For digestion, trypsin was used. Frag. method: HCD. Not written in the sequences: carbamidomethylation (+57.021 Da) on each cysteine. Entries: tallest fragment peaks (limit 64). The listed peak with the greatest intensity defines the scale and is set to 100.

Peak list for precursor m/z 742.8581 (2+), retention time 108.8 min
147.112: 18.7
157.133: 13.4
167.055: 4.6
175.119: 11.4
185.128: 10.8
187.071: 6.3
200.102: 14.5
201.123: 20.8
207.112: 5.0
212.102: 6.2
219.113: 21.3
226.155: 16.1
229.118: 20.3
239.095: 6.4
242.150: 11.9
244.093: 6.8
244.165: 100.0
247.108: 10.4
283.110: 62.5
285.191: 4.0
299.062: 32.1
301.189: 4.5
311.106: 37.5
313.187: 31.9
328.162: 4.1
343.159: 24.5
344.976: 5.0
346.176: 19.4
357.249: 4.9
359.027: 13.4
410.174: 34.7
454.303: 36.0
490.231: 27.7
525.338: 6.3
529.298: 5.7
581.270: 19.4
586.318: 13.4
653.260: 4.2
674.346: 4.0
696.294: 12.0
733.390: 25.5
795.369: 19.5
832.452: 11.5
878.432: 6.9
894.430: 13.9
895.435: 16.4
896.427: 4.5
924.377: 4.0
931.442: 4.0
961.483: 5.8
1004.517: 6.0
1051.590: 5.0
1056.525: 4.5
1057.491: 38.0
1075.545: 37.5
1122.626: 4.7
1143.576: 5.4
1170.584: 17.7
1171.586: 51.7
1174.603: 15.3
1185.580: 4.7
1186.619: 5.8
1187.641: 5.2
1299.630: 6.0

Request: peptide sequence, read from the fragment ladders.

The precursor m/z of 742.8581 at charge 2+ translates to a neutral mass of 1483.702 Da.

y ions in order from the C-terminus, measured from water plus a proton (19.018):
y1 147.112: +128.094 = K
y2 244.165: +97.053 = P
y(n) 529.298: +285.133 = perhaps E + R, or V + W (order unknown)
y(n) 586.318: +57.020 = G
y(n) 733.390: +147.072 = F
y(n) 832.452: +99.062 = V
y(n) 961.483: +129.031 = E
y(n) 1075.545: +114.062 = N
y(n) 1174.603: +99.058 = V
Whole peptide (MH+) minus the last y ion: 310.11 = perhaps M(+15.99) + Y (order unknown)

b series, N-terminal residue first, counted from a proton (1.007):
b2 311.106: +310.099 = perhaps M(+15.99) + Y (order unknown)
b3 410.174: +99.068 = V
b5 653.260: +243.086 = perhaps D + Q, or E + N, or G + W (order unknown)

These singly charged ions give only part of the sequence: (310.099 Da)VNEVFG(285.133 Da)PK.

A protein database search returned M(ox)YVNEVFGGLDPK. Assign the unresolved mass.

310.099 = M(ox)Y (calculated 310.099)
285.133 = GLD (calculated 285.132)
The peptide's calculated mass is 1483.702 Da.

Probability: 98%
Assigned peaks:
147.11	y1
244.17	y2
529.30	y5
586.32	y6
733.39	y7
832.45	y8
961.48	y9
1075.55	y10
1174.60	y11
311.11	b2
410.17	b3
653.26	b5
226.16	y2-H2O
247.11	b2-CH4SO
346.18	b3-CH4SO
283.11	a2
343.16	int(VNE)
490.23	int(NEVF)